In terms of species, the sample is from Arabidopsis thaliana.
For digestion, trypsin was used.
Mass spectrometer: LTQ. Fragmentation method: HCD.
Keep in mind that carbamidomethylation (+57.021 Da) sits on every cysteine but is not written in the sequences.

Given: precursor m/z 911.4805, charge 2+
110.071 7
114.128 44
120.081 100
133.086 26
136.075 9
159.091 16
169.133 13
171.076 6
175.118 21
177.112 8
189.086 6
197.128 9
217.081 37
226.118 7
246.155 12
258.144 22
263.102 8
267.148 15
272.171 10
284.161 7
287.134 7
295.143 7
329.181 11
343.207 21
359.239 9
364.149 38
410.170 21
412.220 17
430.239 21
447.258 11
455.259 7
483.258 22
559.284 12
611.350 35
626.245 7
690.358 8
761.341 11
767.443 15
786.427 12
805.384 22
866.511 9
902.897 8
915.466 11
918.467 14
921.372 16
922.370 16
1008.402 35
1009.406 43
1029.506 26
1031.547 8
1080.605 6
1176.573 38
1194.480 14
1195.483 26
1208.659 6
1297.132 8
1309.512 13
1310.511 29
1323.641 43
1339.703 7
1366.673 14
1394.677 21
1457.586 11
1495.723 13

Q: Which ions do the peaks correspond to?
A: a2 = 169.133 | y1 = 175.118 | b2 = 197.128 | y2 = 272.171 | b3 = 284.161 | b4 = 412.220 | a5 = 455.259 | b5 = 483.258 | y5 = 611.350 | y7 = 767.443 | y8 = 866.511 | y10 = 1080.605 | y11 = 1208.659 | y12 = 1339.703

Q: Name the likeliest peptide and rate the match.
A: PVSQAMQDVVGVPEIPR
Probability correct: 99%
Next best: n/a

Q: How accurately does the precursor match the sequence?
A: theoretical_mz=911.4800; error=+0.5 ppm.